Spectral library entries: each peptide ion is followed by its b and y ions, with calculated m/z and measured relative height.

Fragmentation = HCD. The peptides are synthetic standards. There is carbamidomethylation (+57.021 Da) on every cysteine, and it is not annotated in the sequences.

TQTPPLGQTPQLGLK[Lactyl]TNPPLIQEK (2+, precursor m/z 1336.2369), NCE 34
404.214: 86 <y3>
727.435: 96 <y6>
824.488: 999 <y7>
938.531: 79 <y8>
1039.578: 87 <y9>
1171.160: 196 <y21^2>
1409.800: 81 <y12>
1747.995: 169 <y15>

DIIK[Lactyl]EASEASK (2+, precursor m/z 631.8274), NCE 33
147.113: 161 <y1>
229.118: 711 <b2>
234.145: 193 <y2>
305.182: 203 <y3>
342.202: 108 <b3>
434.225: 82 <y4>
461.230: 168 <y8^2>
517.772: 215 <y9^2>
521.257: 211 <y5>
542.318: 42 <b4>
592.294: 438 <y6>
721.336: 846 <y7>
742.398: 17 <b6>
921.452: 999 <y8>
1034.536: 476 <y9>

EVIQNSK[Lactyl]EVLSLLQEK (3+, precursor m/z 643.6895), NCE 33
147.113: 242 <y1>
229.118: 350 <b2>
276.155: 157 <y2>
404.214: 308 <y3>
517.298: 390 <y4>
630.382: 399 <y5>
717.414: 999 <y6>
830.498: 561 <y7>
871.452: 122 <b7>
929.567: 247 <y8>
1000.495: 182 <b8>
1058.609: 279 <y9>

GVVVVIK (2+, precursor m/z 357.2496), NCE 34
147.113: 888 <y1>
157.097: 444 <b2>
256.166: 106 <b3>
260.197: 999 <y2>
355.234: 27 <b4>
359.265: 502 <y3>
458.334: 439 <y4>
557.402: 342 <y5>

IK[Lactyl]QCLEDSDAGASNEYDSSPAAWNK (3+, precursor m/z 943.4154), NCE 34
147.113: 252 <y1>
261.156: 877 <y2>
314.207: 576 <b2>
442.266: 379 <b3>
447.235: 689 <y3>
518.272: 441 <y4>
589.309: 64 <y5>
686.362: 999 <y6>
773.394: 235 <y7>
860.426: 473 <y8>
975.453: 458 <y9>
1138.516: 345 <y10>
1267.559: 119 <y11>
1289.568: 66 <b11>
1381.602: 61 <y12>
1468.634: 106 <y13>

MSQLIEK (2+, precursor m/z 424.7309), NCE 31
147.113: 225 <y1>
219.080: 153 <b2>
276.155: 239 <y2>
315.695: 4 <y5^2>
347.138: 85 <b3>
389.239: 217 <y3>
460.222: 40 <b4>
502.324: 210 <y4>
573.307: 13 <b5>
630.382: 218 <y5>
702.349: 8 <b6>
717.414: 999 <y6>

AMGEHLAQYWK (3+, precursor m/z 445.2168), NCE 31
147.113: 782 <y1>
203.085: 211 <b2>
248.631: 12 <y3^2>
333.192: 378 <y2>
348.179: 146 <y5^2>
473.251: 551 <y7^2>
496.255: 152 <y3>
566.283: 999 <y9^2>
624.314: 132 <y4>
631.803: 351 <y10^2>
639.292: 81 <b6>
695.351: 684 <y5>
808.435: 437 <y6>
945.494: 79 <y7>

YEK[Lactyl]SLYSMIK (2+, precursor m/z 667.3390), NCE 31
147.113: 531 <y1>
260.197: 310 <y2>
293.113: 498 <b2>
347.176: 9 <b5^2>
391.237: 128 <y3>
421.228: 5 <y7^2>
478.269: 327 <y4>
493.229: 299 <b3>
521.286: 153 <y8^2>
580.261: 45 <b4>
585.807: 17 <y9^2>
641.333: 378 <y5>
693.345: 70 <b5>
754.417: 296 <y6>
841.449: 999 <y7>
856.409: 19 <b6>
943.441: 23 <b7>
1041.565: 681 <y8>
1074.481: 3 <b8>
1170.608: 155 <y9>

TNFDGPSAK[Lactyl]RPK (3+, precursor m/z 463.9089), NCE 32
147.113: 417 <y1>
216.098: 344 <b2>
244.166: 172 <y2>
379.730: 19 <y6^2>
428.256: 281 <y7^2>
456.767: 999 <y8^2>
514.280: 350 <y9^2>
587.814: 398 <y10^2>
600.383: 117 <y4>
644.836: 57 <y11^2>
671.420: 44 <y5>
758.452: 109 <y6>
855.505: 41 <y7>
912.526: 93 <y8>
1027.553: 3 <y9>

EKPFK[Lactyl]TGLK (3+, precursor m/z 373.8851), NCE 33
147.113: 999 <y1>
159.113: 22 <y3^2>
258.145: 62 <b2>
260.197: 296 <y2>
317.218: 538 <y3>
418.266: 836 <y4>
618.382: 164 <y5>
765.451: 68 <y6>
862.503: 28 <y7>